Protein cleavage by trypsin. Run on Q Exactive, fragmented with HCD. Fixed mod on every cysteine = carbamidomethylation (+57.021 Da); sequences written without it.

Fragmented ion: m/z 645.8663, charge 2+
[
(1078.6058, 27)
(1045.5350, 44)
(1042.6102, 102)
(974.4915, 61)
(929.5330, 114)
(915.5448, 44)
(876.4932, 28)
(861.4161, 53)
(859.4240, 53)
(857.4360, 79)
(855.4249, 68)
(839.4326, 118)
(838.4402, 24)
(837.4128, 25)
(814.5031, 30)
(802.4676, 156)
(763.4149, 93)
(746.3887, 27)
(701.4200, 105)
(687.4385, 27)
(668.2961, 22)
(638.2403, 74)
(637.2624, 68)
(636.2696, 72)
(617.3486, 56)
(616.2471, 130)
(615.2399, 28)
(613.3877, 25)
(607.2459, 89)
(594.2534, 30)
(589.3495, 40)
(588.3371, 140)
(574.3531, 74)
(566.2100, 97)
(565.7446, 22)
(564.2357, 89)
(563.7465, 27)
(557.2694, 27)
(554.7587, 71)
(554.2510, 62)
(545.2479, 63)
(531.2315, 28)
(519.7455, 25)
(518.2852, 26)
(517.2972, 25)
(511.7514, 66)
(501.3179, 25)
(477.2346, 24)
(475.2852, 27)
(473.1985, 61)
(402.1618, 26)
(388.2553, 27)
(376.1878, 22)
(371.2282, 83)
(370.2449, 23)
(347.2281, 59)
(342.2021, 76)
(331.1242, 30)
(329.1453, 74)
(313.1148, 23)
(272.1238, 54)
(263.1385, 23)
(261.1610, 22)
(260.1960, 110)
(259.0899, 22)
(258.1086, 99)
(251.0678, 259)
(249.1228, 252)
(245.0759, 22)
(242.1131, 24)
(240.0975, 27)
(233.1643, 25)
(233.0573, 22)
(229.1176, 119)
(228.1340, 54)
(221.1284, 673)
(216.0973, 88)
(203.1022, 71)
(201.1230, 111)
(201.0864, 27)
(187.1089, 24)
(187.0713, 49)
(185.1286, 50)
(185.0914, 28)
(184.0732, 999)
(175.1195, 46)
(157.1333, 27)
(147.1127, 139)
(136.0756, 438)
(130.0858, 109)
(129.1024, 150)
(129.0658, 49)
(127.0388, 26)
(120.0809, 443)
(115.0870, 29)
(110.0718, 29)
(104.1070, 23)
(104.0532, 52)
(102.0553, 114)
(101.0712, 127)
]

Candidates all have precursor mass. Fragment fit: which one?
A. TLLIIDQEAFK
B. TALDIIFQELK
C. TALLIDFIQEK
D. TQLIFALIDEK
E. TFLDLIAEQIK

E, which is TFLDLIAEQIK.

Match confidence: very strong
Peak assignments: immonium Q at 101.07 | immonium E at 102.06 | immonium F at 120.08 | y1-H2O at 129.10 | y1-NH3 at 130.09 | y1 at 147.11 | a2 at 221.13 | b2 at 249.12 | y2 at 260.20 | int(AEQ) at 329.15 | int(LDL) at 342.20 | y3-H2O at 370.24 | y3-NH3 at 371.23 | int(FLD) at 376.19 | y3 at 388.26 | b4 at 477.23 | y4 at 517.30 | y5 at 588.34 | y6 at 701.42 | y7 at 814.50 | y8 at 929.53 | y9 at 1042.61